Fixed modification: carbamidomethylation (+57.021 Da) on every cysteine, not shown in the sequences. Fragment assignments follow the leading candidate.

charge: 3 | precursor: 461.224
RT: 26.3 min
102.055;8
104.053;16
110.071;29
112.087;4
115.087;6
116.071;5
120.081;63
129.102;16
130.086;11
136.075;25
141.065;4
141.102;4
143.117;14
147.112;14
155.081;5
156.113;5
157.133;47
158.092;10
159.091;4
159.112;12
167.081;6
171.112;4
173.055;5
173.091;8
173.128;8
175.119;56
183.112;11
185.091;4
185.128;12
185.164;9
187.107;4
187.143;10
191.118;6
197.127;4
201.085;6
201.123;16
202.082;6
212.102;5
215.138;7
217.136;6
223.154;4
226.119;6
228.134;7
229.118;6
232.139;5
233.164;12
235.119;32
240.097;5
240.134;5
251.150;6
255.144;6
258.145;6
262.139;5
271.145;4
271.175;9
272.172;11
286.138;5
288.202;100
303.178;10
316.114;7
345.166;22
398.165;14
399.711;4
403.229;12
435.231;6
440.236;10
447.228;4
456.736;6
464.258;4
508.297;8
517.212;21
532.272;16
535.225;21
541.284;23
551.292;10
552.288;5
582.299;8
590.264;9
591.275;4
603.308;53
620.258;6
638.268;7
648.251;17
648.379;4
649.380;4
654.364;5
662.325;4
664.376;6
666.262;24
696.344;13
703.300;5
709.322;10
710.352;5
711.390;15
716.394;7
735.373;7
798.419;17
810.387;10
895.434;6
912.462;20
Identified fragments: 102.055 -> immonium E; 104.053 -> immonium M; 110.071 -> immonium H; 112.087 -> immonium R-NH3; 158.092 -> y(1)-NH3+; 175.119 -> y(1)+; 235.119 -> b(2)+; 271.175 -> y(2)-NH3+; 288.202 -> y(2)+; 316.114 -> int(AED); 345.166 -> b(3)-H2O+; 398.165 -> int(PQGD); 403.229 -> y(3)+; 517.212 -> b(5)-H2O+; 532.272 -> y(4)+; 535.225 -> b(5)+; 603.308 -> y(5)+; 638.268 -> a(6)+; 648.251 -> b(6)-H2O+; 666.262 -> b(6)+; 716.394 -> y(6)+
Putative peptide: HPQGDMIAEDIR
Match probability: 99%
Elemental formula: C57H92N18O20S | Theoretical neutral mass: 1380.6456 Da | Intensity explained: 40% | Protein: Periplakin (PPL, O60437) | Position in protein: 97-108 | Neutral mass: 1380.650 Da | Residues whose order the peaks leave open: H1-P2, Q3-D5
Probable co-eluting peptide: ALDGINSGITHAGR/3 at m/z 461.24, with 185.128 -> b(2)+; 232.139 -> y(2)+; 303.178 -> y(3)+; 440.236 -> y(4)+; 541.284 -> y(5)+; 654.364 -> y(6)+; 711.390 -> y(7)+; 798.419 -> y(8)+; 912.462 -> y(9)+

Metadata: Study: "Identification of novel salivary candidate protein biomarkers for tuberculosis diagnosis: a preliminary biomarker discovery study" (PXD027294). The sample comes from Homo sapiens. Digested with trypsin. Recorded with HCD fragmentation (instrument: Q Exactive).